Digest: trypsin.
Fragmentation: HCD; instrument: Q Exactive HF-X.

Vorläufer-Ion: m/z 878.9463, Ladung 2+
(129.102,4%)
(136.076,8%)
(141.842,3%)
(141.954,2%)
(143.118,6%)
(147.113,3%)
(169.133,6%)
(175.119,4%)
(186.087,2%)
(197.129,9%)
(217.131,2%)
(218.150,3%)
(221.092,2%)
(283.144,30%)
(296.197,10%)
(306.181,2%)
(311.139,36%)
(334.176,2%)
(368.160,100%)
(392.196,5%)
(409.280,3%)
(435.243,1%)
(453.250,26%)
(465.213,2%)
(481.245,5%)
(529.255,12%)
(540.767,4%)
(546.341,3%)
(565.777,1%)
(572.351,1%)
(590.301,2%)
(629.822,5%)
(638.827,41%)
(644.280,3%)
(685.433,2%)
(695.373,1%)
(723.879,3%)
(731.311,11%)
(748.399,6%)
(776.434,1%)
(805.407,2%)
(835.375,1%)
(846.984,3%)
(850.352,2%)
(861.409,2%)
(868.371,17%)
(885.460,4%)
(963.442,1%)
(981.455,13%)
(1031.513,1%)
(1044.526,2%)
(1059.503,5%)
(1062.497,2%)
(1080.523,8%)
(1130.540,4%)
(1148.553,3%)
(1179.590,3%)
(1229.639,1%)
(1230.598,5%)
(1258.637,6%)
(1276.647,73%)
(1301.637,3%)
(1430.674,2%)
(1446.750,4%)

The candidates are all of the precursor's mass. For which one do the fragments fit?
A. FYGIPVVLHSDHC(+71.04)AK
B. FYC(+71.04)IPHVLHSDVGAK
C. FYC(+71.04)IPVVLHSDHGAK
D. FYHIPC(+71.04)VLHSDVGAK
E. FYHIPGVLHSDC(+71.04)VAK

The answer is A, FYGIPVVLHSDHC(+71.04)AK.

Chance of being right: 0.90
Peaks accounted for: 368.160: b(3) | 1276.647: y(11) | 638.827: y(11)++ | 311.139: b(2) | 283.144: a(2) | 453.250: a(4) | 868.371: y(7) | 981.455: y(8) | 529.255: y(4) | 731.311: y(6) | 296.197: int. PVV | 197.129: int. PV | 136.076: immonium Y | 1080.523: y(9) | 1258.637: y(11)-H2O | 169.133: int. PV-CO | 392.196: y(3) | 481.245: b(4) | 629.822: y(11)-H2O++ | 129.102: y(1)-H2O | 540.767: y(9)++ | 1446.750: y(13) | 1179.590: y(10) | 723.879: y(13)++ | 644.280: y(5) | 147.113: y(1) | 218.150: y(2) | 546.341: int. PVVLH | 409.280: int. IPVV | 334.176: int. YGI | 590.301: y(10)++ | 805.407: y(14)++ | 221.092: int. YG | 776.434: b(7) | 963.442: y(8)-H2O | 695.373: y(12)++